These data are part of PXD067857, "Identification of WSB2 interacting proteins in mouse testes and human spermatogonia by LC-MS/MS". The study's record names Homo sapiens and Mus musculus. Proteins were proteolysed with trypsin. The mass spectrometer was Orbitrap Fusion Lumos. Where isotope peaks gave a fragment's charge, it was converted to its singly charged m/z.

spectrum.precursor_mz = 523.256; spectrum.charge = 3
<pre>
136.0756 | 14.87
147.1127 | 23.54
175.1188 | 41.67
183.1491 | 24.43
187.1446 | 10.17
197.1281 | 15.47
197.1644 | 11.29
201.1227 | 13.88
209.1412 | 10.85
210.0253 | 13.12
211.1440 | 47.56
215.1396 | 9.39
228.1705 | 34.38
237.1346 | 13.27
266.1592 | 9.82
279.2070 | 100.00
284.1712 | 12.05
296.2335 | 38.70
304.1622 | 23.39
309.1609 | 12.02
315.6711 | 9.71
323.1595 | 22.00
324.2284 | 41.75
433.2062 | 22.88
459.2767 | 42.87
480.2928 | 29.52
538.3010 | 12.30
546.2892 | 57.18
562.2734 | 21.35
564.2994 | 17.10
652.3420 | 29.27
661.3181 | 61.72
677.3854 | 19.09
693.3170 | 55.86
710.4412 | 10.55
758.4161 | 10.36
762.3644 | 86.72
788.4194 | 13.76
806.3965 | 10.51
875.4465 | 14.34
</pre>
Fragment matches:
y1 +R 175.12
y2 +E 304.16
y3 +E 433.21
y4 +L 546.29
y5 +D 661.32
y6 +T 762.36
y7 +I 875.45
b5 562.27
b6 +M 693.32
b7 +I 806.40
Possible sequences:
1) NKHE(-18.01)AMITDLEER: 0.75
Neutral mass: 1566.746 Da